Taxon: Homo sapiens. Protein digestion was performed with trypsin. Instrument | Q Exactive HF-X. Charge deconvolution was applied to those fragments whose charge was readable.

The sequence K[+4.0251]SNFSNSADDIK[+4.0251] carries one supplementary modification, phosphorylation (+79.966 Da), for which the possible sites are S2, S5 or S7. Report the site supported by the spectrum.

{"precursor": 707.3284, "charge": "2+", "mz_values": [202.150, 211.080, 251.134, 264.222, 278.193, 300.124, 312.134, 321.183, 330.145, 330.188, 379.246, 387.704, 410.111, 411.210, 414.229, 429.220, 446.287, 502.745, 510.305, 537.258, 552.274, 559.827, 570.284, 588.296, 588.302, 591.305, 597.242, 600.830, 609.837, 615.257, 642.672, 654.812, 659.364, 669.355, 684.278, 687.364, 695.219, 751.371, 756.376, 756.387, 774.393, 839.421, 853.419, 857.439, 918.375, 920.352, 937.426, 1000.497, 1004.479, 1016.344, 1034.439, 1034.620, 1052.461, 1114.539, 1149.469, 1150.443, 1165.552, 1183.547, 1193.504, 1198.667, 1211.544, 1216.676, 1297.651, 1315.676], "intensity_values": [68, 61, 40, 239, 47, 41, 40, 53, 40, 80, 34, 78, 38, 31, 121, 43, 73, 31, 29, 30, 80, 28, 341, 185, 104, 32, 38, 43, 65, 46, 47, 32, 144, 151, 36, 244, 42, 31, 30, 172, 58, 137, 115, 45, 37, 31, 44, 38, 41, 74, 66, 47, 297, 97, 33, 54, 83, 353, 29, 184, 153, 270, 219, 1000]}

Putting the modification on S2 matches b2 at 300.124, y8 at 853.419 and y10 at 1114.539; putting it on S5 does not. Fits S2, not S7: b2 at 300.124, y8 at 853.419 and y10 at 1114.539. The modified site is S2, giving K[+4.0251]S[+79.9663]NFSNSADDIK[+4.0251].

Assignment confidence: almost certain, 98%
Interpreted peaks: 202.150 -> b2-98, 264.222 -> y2, 300.124 -> b2, 379.246 -> y3, 751.371 -> b7-98, 853.419 -> y8, 920.352 -> b8, 937.426 -> b9-98, 1000.497 -> y9, 1052.461 -> b10-98, 1114.539 -> y10, 1150.443 -> b10, 1165.552 -> b11-98, 1183.547 -> y11-98